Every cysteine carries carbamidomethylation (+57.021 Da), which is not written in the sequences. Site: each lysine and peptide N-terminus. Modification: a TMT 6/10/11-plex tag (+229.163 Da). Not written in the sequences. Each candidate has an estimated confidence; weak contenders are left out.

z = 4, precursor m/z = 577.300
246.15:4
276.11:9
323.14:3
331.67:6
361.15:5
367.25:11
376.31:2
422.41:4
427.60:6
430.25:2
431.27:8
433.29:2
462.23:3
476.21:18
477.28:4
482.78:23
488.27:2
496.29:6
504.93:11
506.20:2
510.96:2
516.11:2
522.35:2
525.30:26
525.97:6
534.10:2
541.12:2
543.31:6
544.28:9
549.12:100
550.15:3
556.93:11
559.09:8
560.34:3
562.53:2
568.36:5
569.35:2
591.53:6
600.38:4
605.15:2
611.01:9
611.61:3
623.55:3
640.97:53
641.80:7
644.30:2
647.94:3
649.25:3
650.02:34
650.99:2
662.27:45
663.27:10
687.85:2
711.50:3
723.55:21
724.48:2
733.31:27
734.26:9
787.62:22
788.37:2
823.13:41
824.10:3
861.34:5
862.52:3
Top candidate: FSDHVALLSVFQAWDDAR (99%)
Modifications: only the fixed ones
Chemical formula: C103[13C]4H157N26[15N]O30
Protein match: ATP-dependent RNA helicase A (DHX9, Q08211)
Measured neutral mass: 2305.171 Da
Order not fixed by the main ion series: F1-L8, A17-R18
Peaks accounted for: 246.15 [y2], 361.15 [y3], 367.25 [y6 2+], 476.21 [y4], 477.28 [y4 iso1], 504.93 [y8 2+], 556.93 [b8 2+], 600.38 [b9 2+], 640.97 [b10-H2O 2+], 650.02 [b10 2+], 662.27 [y5], 663.27 [y5 iso1], 723.55 [b11 2+], 733.31 [y6], 734.26 [y6 iso1], 787.62 [b12 2+], 823.13 [b13 2+], 861.34 [y7], 862.52 [y7 iso1]

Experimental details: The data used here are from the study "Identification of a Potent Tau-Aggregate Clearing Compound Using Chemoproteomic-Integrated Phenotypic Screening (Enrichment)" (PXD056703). Origin (species): Homo sapiens. Experimental condition: strain: SH-SY5Y; material: cell lysate; extract: streptavidin enrichment of probe-labelled proteins. Enzyme used for proteolysis: trypsin. Mass spectrometer: Orbitrap Fusion Lumos. Fragmentation method: CID. Low-resolution MS/MS; allow 0.5 m/z on fragment masses.